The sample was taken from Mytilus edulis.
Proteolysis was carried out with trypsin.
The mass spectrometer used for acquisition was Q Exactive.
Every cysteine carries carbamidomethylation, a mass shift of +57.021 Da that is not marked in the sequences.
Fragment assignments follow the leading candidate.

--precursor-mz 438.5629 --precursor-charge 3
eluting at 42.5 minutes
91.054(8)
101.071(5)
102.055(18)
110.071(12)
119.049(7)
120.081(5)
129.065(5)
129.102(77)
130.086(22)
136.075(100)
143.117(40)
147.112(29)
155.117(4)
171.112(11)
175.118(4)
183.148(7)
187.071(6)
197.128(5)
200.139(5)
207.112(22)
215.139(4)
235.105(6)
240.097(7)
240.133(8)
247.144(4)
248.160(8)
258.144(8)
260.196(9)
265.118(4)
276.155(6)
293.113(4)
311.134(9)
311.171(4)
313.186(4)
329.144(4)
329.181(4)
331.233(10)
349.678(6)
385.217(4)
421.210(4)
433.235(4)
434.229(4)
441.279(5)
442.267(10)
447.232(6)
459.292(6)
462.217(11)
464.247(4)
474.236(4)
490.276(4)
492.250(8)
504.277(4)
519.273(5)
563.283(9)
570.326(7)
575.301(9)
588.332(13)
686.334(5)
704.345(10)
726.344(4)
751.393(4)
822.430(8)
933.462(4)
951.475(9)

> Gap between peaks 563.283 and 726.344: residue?
The two peaks differ by 163.061; this matches tyrosine (Y), residue mass 163.063.

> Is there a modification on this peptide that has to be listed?
None to report.

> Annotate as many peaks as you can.
  147.11 y1
  260.20 y2
  331.23 y3
  459.29 y4
  588.33 y5
  751.39 y6
  822.43 y7
  951.48 y8
  235.11 b2
  492.25 b4
  563.28 b5
  726.34 b6
  129.10 y1-H2O
  130.09 y1-NH3
  441.28 y4-H2O
  442.27 y4-NH3
  570.33 y5-H2O
  933.46 y8-H2O
  474.24 b4-H2O
  207.11 a2
  464.25 a4
  240.13 internal-KE-H2O
  258.14 internal-KE
  265.12 internal-YE-CO
  293.11 internal-YE
  311.13 internal-EQA-H2O
  311.17 internal-KEA-H2O
  313.19 internal-QAL
  329.14 internal-EQA
  329.18 internal-KEA
  421.21 internal-YKE
  101.07 Imm-Q
  102.06 Imm-E
  136.08 Imm-Y

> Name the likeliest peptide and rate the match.
AYKEAYEQALK - 0.99

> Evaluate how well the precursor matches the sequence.
Theory gives m/z 438.5627; the error is then +0.4 ppm.

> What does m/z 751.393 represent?
That peak, m/z 751.393, is y6: the last 6 residues (YEQALK), charge 1+.

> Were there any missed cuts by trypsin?
1 missed: after K3.